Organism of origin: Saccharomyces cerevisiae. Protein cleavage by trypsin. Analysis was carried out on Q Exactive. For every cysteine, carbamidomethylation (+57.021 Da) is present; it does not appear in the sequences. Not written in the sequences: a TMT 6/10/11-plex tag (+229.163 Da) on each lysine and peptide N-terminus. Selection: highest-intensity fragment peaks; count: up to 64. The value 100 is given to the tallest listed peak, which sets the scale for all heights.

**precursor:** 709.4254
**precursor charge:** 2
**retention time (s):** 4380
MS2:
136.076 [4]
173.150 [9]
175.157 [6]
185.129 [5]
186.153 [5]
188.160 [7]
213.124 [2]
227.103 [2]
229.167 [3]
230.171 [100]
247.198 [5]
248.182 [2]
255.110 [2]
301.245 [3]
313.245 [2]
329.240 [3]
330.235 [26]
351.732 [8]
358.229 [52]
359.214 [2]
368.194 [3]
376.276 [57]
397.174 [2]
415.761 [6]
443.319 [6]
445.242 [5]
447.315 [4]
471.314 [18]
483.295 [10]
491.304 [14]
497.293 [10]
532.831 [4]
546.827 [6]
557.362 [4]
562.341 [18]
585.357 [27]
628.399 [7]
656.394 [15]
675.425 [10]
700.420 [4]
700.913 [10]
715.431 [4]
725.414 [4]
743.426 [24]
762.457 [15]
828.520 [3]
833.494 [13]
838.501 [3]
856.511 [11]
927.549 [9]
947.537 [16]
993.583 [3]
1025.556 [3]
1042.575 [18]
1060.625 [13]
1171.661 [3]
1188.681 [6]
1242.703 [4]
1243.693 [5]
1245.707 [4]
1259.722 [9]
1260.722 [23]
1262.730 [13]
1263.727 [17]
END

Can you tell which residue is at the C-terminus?
K, lysine.

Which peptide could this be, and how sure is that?
QLNASLADK - very high, 99%

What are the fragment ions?
376.276,y1
491.304,y2
562.341,y3
675.425,y4
762.457,y5
833.494,y6
947.537,y7
1060.625,y8
358.229,b1
471.314,b2
585.357,b3
656.394,b4
743.426,b5
856.511,b6
927.549,b7
1042.575,b8
725.414,b5-H2O
838.501,b6-H2O
1025.556,b8-NH3
330.235,a1
443.319,a2
557.362,a3
628.399,a4
715.431,a5
828.520,a6
700.420,parent-H2O++
700.913,parent-NH3++
185.129,LA internal
230.171,tag ion

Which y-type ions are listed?
y1, y2, y3, y4, y5, y6, y7 and y8.